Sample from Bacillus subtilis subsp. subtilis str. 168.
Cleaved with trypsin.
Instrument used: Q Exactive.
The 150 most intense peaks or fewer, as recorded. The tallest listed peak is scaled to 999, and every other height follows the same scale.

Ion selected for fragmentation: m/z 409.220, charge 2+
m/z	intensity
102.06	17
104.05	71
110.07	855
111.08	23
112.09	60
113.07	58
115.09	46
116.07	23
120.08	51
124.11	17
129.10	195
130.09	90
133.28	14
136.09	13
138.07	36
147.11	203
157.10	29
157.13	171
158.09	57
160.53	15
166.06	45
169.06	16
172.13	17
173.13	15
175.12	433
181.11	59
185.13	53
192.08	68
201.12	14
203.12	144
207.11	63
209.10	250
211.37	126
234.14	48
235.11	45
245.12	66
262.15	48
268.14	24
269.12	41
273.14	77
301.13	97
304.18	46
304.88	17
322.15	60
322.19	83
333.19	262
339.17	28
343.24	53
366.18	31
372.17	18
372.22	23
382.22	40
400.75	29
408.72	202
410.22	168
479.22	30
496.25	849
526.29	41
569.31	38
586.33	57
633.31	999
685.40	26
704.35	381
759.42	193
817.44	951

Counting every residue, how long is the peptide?
Length: 7 residues.

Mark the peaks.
{"175.12": "y1", "333.19": "y3", "496.25": "y4", "633.31": "y5", "704.35": "y6", "185.13": "b2", "322.19": "b3", "158.09": "y1-NH3", "245.12": "y2-NH3", "479.22": "y4-NH3", "304.18": "b3-H2O", "157.13": "a2", "817.44": "precursor", "181.11": "int(AH-CO)", "207.11": "int(YA-CO)", "209.10": "int(AH)", "235.11": "int(YA)", "273.14": "int(HY-CO)", "301.13": "int(HY)", "372.17": "int(AHY)", "110.07": "imm(H)", "112.09": "imm(R-NH3)", "111.08": "imm(H)+i"}

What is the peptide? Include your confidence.
IAHYASR (prob. 99%)